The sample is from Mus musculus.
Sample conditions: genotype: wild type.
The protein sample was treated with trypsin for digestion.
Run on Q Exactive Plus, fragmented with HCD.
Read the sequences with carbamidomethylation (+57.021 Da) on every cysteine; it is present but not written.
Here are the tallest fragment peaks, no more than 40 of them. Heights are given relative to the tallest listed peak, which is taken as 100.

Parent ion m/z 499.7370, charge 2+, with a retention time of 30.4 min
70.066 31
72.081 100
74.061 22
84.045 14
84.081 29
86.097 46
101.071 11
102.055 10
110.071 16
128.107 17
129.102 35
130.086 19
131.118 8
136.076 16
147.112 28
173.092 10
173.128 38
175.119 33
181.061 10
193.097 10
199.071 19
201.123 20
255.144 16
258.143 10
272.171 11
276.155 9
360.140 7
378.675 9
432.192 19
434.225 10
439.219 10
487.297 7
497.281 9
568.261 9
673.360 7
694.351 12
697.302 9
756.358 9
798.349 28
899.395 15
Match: VTTEEYQ(deam)K, probability 99%
Precursor error: -1.0 ppm | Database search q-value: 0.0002 | From protein: MICOS complex subunit Mic19 (Chchd3, Q9CRB9) | Taxon: Mus musculus | Observed mass: 997.459 Da | Order taken from the database: none
Interpreted peaks: 72.081 (Imm-V) | 74.061 (Imm-T) | 84.045 (Imm-E-H2O) | 84.081 (Imm-K-NH3) | 102.055 (Imm-E) | 129.102 (y1-H2O) | 130.086 (y1-NH3) | 136.076 (Imm-Y) | 147.112 (y1) | 173.128 (a2) | 201.123 (b2) | 258.143 (y2-H2O) | 276.155 (y2) | 360.140 (TEE internal) | 439.219 (y3) | 568.261 (y4) | 697.302 (y5) | 798.349 (y6) | 899.395 (y7)